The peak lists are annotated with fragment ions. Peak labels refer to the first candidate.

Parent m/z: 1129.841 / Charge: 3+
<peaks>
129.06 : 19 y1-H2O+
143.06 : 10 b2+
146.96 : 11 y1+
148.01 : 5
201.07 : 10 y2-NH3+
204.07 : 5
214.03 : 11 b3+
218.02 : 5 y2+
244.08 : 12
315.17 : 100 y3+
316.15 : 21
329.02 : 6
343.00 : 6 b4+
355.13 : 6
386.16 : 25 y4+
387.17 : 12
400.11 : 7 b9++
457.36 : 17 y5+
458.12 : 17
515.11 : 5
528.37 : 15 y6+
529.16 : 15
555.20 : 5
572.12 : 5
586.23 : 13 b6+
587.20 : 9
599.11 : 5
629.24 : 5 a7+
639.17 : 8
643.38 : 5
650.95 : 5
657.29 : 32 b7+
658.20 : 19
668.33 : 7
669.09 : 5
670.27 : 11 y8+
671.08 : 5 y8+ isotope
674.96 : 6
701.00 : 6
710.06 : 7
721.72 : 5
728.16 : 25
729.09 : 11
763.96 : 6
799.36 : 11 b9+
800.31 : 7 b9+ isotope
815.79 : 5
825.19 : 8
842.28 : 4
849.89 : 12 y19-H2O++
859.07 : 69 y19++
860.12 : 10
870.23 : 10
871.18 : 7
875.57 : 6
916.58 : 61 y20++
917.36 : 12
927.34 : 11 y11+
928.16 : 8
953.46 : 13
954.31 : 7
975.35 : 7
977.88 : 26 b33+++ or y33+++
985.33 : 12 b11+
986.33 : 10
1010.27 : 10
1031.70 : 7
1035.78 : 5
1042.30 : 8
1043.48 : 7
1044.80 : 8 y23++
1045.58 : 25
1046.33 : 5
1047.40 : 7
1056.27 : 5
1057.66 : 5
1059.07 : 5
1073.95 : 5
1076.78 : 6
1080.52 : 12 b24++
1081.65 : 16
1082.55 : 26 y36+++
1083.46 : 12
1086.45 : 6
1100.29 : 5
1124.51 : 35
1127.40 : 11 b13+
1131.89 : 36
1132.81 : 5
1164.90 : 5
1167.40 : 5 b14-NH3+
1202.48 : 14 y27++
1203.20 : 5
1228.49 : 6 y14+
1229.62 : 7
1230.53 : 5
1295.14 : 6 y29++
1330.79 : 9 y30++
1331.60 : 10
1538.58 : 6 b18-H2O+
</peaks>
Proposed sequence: AAAEDKAAAADAAGDAADN[+0.9840]GTSKDGEDAADAAAAAPAK [strong]
Calculated mass: 3386.4982 Da
Share of listed intensity explained: 51%
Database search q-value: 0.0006
Precursor neutral mass: 3386.501 Da

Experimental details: Organisms in this study: Drosophila melanogaster and Homo sapiens. Protein digestion was performed with trypsin. Which instrument? Orbitrap Fusion. Fragment masses are of low resolution, good to about 0.5 m/z.